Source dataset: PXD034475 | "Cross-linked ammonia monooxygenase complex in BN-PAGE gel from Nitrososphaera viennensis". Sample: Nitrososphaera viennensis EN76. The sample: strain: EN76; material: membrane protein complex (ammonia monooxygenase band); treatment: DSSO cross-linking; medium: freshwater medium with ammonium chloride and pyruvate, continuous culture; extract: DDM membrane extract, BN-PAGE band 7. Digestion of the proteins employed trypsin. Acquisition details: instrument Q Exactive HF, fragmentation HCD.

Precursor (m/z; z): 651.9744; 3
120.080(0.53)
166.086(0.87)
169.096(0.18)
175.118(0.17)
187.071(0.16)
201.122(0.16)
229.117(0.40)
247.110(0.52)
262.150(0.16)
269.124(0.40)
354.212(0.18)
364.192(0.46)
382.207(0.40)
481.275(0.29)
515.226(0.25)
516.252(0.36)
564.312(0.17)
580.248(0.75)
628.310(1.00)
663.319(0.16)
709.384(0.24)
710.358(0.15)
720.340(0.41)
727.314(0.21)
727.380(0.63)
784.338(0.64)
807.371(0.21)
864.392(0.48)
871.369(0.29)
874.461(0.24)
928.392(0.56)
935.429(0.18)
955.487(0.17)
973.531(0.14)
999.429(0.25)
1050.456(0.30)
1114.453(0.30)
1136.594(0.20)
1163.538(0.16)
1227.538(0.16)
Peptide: VM(ox)PGNLVLDAGSGFGNM(ox)SR (prob. 0.99)
Elemental formula: C81H132N24O28S2 | Calculated mass: 1952.9084 Da | Precursor error: -3.6 ppm | Matched intensity: 81% | Bonds covered: 13 of 18 | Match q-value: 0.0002 | From protein: Putative ubiquinone/menaquinone biosynthesis methyltransferase UbiE (ubiE2, A0A060HGL7) | Organism: Nitrososphaera viennensis | Observed mass: 1952.901 Da | Order taken from the database: V1-M2, P3-N5, G15-M17
Peak assignments:
120.080(0.53) = Imm-F
166.086(0.87) = ?
169.096(0.18) = ?
175.118(0.17) = y1
187.071(0.16) = internal DA
201.122(0.16) = internal LD-CO
229.117(0.40) = internal LD
247.110(0.52) = b2
262.150(0.16) = y2
269.124(0.40) = internal PGN
354.212(0.18) = ?
364.192(0.46) = ?
382.207(0.40) = internal PGNL
481.275(0.29) = internal PGNLV
515.226(0.25) = b5
516.252(0.36) = y5-CH4SO
564.312(0.17) = b6-CH4SO
580.248(0.75) = y5
628.310(1.00) = b6
663.319(0.16) = y6-CH4SO
709.384(0.24) = ?
710.358(0.15) = b7-NH3
720.340(0.41) = y7-CH4SO
727.314(0.21) = y6
727.380(0.63) = b7
784.338(0.64) = y7
807.371(0.21) = y8-CH4SO
864.392(0.48) = y9-CH4SO
871.369(0.29) = y8
874.461(0.24) = ?
928.392(0.56) = y9
935.429(0.18) = y10-CH4SO
955.487(0.17) = b9
973.531(0.14) = ?
999.429(0.25) = y10
1050.456(0.30) = y11-CH4SO
1114.453(0.30) = y11
1136.594(0.20) = ?
1163.538(0.16) = y12-CH4SO
1227.538(0.16) = y12